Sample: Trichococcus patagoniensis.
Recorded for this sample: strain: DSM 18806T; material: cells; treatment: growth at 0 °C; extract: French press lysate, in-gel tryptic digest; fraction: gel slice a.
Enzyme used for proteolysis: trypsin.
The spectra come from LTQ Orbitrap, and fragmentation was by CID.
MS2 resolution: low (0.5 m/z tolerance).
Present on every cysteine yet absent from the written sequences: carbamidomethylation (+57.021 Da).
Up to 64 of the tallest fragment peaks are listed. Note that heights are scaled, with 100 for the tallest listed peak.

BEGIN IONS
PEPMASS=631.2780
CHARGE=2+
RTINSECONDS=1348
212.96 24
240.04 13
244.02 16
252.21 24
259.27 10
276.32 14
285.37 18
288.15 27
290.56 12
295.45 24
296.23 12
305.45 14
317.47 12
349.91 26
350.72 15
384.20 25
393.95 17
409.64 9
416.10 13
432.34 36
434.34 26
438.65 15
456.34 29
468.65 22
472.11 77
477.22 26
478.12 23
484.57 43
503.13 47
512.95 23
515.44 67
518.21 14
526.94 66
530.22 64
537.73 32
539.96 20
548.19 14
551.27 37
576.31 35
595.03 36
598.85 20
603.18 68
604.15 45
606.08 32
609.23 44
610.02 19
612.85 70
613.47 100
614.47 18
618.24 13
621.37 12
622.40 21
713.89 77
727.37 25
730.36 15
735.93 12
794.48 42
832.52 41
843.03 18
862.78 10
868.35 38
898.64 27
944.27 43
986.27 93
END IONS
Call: SMVTEYGMSEK (prob. 95%)
Monoisotopic mass: 1260.5366 Da | Matched intensity: 11% | Bond coverage: 4 of 10 | Protein's organism: Trichococcus patagoniensis | Observed mass: 1260.541 Da
Interpreted peaks: 551.27 [y5], 944.27 [y8], 548.19 [b5], 986.27 [b9], 622.40 [parent-H2O(2+)]